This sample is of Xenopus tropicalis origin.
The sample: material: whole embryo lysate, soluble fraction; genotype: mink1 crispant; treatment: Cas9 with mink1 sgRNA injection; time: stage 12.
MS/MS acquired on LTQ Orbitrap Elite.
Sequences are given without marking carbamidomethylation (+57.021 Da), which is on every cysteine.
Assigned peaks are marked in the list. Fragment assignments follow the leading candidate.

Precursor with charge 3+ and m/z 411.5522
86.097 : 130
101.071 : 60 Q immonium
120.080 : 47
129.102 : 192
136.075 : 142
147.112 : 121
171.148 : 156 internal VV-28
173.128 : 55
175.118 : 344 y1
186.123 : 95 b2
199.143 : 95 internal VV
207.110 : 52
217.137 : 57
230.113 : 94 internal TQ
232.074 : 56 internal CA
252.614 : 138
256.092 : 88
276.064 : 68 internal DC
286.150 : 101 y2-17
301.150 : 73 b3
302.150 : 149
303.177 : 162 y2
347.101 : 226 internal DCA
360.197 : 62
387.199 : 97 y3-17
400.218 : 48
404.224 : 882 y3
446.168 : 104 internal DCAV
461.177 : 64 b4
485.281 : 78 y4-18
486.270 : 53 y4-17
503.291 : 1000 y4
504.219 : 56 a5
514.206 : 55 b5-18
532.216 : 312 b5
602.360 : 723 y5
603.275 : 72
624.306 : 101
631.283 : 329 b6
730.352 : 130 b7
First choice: GKDCAVVVTQR
P(correct): 99%
Alternatives: nothing close
Mass error: +0.4 ppm; Bonds covered: 9 of 10; Order not shown by the fragments: G1-K2